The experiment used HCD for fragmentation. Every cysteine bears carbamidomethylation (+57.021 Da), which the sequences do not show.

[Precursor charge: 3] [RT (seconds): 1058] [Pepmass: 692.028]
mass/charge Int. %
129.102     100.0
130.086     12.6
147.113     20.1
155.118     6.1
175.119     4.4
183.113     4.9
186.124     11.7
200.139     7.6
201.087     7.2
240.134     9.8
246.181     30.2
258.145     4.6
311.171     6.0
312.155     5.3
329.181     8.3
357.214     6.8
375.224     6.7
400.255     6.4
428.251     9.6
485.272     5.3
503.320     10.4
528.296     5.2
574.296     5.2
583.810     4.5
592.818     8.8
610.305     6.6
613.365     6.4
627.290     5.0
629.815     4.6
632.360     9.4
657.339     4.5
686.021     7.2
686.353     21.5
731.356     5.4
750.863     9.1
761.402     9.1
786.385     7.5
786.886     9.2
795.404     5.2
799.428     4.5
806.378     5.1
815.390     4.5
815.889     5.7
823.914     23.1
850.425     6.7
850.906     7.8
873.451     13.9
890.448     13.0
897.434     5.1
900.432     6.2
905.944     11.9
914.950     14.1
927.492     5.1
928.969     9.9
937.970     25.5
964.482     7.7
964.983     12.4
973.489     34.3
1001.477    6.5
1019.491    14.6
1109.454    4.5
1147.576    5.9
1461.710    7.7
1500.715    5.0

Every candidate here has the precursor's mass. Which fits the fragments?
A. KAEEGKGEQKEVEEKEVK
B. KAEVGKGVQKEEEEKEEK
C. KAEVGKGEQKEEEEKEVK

Candidate C, KAEVGKGEQKEEEEKEVK. Matched b and y ions: 16 for A, 14 for B and 31 for C.

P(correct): 99%
Peaks accounted for: y1-H2O 129.102, y1-NH3 130.086, y1 147.113, b2-NH3 183.113, int(GK) 186.124, b2 200.139, int(AE) 201.087, int(KE-H2O) 240.134, y2 246.181, int(KE) 258.145, b3-H2O 311.171, b3-NH3 312.155, b3 329.181, y3-H2O 357.214, y3 375.224, a4 400.255, b4 428.251, b5 485.272, y4 503.320, b10++ 528.296, y9++ 574.296, b11-H2O++ 583.810, b11++ 592.818, b6 613.365, y10-NH3++ 629.815, y5 632.360, b12++ 657.339, precursor-H2O+++ 686.021, precursor-NH3+++ 686.353, y12++ 731.356, y6 761.402, b14++ 786.385, y13-NH3++ 786.886, y13++ 795.404, b8 799.428, y14++ 823.914, b15++ 850.425, y15++ 873.451, y7 890.448, b16-H2O++ 905.944, b16++ 914.950, b9 927.492, y16-H2O++ 928.969, y16++ 937.970, b17++ 964.482, y17-NH3++ 964.983, y17++ 973.489, y8-H2O 1001.477, y8 1019.491, y9 1147.576, y12 1461.710